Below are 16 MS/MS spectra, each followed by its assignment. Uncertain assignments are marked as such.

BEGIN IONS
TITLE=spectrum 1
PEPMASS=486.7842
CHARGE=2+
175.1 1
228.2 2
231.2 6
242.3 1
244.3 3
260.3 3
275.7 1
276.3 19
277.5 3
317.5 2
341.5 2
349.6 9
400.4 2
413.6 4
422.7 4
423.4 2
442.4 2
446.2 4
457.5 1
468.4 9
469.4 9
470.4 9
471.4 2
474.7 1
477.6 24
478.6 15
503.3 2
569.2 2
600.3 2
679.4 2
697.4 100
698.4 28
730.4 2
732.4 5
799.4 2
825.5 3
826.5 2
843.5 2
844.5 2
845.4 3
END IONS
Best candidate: FKPAERPK (prob. 0.90)
Residues whose order the peaks leave open: P3-E5, P7-K8
Ions assigned: [(244.3, "y2"), (276.3, "b2"), (349.6, "y6^2"), (400.4, "y3"), (413.6, "y7^2"), (477.6, "precursor-H2O^2"), (679.4, "y6-H2O"), (697.4, "y6"), (698.4, "y6 isotope"), (825.5, "y7")]

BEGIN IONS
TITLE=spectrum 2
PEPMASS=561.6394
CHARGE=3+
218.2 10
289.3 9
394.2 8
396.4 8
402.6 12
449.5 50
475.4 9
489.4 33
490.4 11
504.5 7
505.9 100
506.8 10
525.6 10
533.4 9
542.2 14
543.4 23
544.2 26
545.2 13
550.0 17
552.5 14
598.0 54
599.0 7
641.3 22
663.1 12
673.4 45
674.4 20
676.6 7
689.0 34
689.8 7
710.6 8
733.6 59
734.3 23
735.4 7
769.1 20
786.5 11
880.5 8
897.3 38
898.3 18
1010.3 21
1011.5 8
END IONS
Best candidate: unassigned

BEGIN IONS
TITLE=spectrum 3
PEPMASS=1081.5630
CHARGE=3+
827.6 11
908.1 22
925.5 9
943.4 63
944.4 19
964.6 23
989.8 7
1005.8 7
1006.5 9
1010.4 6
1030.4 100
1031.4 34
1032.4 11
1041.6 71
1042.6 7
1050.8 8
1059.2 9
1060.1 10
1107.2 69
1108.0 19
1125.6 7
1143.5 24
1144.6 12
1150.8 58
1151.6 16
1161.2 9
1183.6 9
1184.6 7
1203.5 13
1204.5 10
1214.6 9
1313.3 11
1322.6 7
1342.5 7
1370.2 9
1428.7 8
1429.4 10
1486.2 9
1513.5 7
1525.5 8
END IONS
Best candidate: ATIEKIAIDASSDIPSTNMKETIVIAPEER (prob. 0.60); alternatively anything else (prob. 0.40)
Ions assigned: [(908.1, "y16^2"), (943.4, "y26^3"), (964.6, "y17^2"), (1010.4, "y9-NH3"), (1183.6, "b12-NH3"), (1184.6, "b12-NH3 isotope"), (1428.7, "b14")]

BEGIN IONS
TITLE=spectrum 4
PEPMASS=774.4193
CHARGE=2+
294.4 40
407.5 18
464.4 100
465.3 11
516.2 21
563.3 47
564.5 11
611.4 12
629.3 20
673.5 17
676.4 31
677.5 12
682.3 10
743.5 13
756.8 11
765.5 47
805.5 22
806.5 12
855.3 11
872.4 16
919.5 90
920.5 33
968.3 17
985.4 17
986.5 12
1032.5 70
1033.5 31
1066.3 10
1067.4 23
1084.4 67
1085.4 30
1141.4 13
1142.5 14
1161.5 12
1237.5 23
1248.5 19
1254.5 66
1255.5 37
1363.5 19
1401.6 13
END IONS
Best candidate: no reliable match

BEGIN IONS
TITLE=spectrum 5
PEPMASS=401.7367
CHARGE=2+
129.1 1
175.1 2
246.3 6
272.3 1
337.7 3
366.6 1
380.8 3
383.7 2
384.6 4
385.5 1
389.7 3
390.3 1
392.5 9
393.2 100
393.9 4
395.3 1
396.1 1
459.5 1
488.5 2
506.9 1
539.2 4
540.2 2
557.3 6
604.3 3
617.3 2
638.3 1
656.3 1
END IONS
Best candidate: KGIEEVK (prob. 0.75); alternatively anything else (prob. 0.25)
Ions assigned: [(246.3, "y2"), (337.7, "y6^2"), (393.2, "precursor-H2O^2"), (539.2, "b5-H2O"), (557.3, "b5"), (617.3, "y5")]

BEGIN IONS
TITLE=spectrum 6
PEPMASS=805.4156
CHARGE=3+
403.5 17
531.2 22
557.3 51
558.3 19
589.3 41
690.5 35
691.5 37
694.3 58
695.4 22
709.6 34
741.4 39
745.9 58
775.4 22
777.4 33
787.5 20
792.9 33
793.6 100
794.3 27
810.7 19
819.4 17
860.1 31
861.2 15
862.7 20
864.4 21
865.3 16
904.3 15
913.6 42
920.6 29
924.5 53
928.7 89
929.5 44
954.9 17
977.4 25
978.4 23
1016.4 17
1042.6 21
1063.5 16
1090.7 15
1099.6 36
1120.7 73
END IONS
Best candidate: DHGVPEDSIILSNLFSTPFAVR (prob. 0.90)
Residues whose order the peaks leave open: D1-P5, E6-I10, L11-L14, P18-V21
Ions assigned: [(589.3, "y5"), (690.5, "y6"), (745.9, "b14^2"), (777.4, "y7"), (810.7, "b15-H2O^2"), (819.4, "b15^2 or b8-H2O"), (913.6, "b17^2"), (924.5, "y8"), (954.9, "y17^2"), (1063.5, "b10"), (1120.7, "b21^2")]

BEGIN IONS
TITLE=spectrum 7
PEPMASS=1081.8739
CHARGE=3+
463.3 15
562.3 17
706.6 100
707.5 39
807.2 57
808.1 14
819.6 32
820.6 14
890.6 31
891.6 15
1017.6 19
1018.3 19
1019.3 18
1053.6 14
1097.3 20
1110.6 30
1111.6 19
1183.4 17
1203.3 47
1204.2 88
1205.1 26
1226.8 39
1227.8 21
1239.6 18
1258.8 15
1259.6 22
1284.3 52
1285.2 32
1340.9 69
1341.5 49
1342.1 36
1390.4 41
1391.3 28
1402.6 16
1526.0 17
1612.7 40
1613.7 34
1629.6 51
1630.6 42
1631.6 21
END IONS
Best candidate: not identified

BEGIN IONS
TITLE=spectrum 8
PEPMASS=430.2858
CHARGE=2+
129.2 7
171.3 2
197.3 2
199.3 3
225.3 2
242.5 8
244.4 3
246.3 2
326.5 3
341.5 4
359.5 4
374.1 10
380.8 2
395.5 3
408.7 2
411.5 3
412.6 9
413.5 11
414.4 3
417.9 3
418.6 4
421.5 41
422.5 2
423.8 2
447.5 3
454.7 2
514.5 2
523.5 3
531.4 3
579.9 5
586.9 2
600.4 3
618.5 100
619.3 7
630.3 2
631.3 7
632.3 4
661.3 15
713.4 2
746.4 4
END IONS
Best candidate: IKSIASIK (prob. 0.50); alternatively IKSLISAK (prob. 0.35)
Ions assigned under the best match: [(129.2, "y1-H2O"), (374.1, "y7^2"), (421.5, "precursor-H2O^2"), (531.4, "y5"), (618.5, "y6")]

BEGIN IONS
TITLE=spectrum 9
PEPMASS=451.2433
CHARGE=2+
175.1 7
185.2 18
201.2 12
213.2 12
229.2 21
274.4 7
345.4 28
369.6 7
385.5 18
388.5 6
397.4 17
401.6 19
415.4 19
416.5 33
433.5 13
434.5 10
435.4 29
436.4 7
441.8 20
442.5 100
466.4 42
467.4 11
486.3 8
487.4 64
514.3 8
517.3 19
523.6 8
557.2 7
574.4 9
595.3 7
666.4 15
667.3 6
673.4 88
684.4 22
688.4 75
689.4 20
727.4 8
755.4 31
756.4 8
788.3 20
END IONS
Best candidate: IDGEAAAVR (prob. 0.90)
Residues whose order the peaks leave open: G3-E4
Ions assigned: [(175.1, "y1"), (201.2, "a2"), (229.2, "b2"), (274.4, "y2"), (345.4, "y3"), (415.4, "b4"), (416.5, "y4"), (442.5, "precursor-H2O^2"), (486.3, "b5"), (487.4, "y5"), (557.2, "b6"), (673.4, "y7"), (727.4, "b8"), (788.3, "y8")]

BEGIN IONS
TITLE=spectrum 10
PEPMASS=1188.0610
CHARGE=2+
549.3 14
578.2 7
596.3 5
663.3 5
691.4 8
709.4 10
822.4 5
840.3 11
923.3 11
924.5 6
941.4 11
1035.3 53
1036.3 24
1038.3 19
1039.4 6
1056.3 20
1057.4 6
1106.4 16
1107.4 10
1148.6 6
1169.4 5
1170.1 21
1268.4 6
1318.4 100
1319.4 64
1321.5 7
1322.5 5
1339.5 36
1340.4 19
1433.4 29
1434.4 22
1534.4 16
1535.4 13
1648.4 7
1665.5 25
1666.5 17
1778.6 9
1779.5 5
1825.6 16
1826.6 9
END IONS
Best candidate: none found

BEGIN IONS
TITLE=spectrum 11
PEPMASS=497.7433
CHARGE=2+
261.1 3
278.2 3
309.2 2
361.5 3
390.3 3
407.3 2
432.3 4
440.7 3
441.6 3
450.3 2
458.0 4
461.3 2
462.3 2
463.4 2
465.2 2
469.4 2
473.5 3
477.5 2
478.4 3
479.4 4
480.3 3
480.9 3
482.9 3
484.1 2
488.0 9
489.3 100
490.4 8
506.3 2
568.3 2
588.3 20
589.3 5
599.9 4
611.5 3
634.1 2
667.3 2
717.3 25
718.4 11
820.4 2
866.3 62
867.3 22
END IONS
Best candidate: KC[+45.9877]EVGASVR (prob. 0.99)
Residues whose order the peaks leave open: A6-V8
Ions assigned: [(261.1, "b2-NH3"), (278.2, "b2"), (407.3, "b3"), (432.3, "y4"), (489.3, "y5"), (490.4, "y5 isotope"), (506.3, "b4"), (588.3, "y6"), (589.3, "y6 isotope"), (717.3, "y7"), (718.4, "y7 isotope"), (820.4, "b8"), (866.3, "y8"), (867.3, "y8 isotope")]

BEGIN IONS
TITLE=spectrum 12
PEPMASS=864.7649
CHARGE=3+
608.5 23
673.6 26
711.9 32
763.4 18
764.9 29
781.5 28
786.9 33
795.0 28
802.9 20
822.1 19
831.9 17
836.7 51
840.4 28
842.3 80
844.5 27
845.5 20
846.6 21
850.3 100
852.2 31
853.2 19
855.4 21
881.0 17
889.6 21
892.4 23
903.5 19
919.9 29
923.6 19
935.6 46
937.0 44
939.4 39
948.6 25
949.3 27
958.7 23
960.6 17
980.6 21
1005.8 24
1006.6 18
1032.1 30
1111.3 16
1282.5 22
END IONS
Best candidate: unidentified

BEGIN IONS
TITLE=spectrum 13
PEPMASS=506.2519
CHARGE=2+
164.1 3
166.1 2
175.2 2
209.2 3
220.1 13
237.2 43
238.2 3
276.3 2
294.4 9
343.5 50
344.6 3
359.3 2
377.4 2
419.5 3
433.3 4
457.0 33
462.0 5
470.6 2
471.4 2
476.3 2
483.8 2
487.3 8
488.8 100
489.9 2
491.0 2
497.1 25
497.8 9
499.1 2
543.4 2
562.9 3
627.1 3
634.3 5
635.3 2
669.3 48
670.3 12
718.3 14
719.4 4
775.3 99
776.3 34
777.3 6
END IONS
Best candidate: VHGPYDPAR (prob. 0.70); alternatively anything else (prob. 0.30)
Ions assigned: [(175.2, "y1"), (209.2, "a2"), (220.1, "b2-NH3"), (237.2, "b2"), (294.4, "b3"), (457.0, "y8^2"), (497.1, "precursor-H2O^2"), (669.3, "b6"), (670.3, "b6 isotope"), (718.3, "y6"), (719.4, "y6 isotope"), (775.3, "y7"), (776.3, "y7 isotope")]

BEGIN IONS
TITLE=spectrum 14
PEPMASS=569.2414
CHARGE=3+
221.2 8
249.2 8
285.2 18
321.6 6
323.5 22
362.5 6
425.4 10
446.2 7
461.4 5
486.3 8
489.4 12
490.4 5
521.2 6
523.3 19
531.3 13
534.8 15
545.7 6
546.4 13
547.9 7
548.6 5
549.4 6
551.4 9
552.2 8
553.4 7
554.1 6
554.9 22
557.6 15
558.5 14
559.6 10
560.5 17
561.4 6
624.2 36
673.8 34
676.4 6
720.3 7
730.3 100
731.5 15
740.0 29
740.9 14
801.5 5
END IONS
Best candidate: not identified

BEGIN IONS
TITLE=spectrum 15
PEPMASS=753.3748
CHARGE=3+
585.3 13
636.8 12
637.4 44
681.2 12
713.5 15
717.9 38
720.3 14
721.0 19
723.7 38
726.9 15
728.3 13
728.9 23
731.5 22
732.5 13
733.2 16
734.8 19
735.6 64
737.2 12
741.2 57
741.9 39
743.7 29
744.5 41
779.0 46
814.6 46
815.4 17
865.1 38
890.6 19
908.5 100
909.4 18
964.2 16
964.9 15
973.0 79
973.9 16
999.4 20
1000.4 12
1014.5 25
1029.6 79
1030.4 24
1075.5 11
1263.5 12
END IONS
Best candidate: no confident match

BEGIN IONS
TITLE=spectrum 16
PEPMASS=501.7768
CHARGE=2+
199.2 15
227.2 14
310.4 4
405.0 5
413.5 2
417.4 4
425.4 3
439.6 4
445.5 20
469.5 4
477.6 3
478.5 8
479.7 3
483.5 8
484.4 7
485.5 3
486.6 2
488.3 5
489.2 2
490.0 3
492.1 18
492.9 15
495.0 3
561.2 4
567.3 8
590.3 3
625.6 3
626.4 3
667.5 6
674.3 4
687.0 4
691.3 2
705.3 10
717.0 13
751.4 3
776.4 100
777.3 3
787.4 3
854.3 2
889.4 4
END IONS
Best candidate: LLADENLSK (prob. 0.75); alternatively anything else (prob. 0.25)
Ions assigned: [(199.2, "a2"), (227.2, "b2"), (445.5, "y8^2"), (590.3, "y5"), (705.3, "y6"), (751.4, "b7-H2O"), (776.4, "y7"), (777.3, "y7 isotope"), (889.4, "y8")]

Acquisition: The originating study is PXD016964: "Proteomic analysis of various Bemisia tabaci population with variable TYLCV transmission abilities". Origin (species): Bemisia tabaci. Whole-body proteomes of nine laboratory-reared whitefly populations from two cryptic species (MEAM1 and MED) differing in their ability to transmit Tomato yellow leaf curl virus were compared. The aim was to find insect and bacterial symbiont proteins associated with efficient virus transmission, with three biological and three technical replicates per population. The proteins were cleaved with trypsin. Acquisition was done on LTQ Orbitrap Velos. MS2 resolution: low (0.5 m/z tolerance).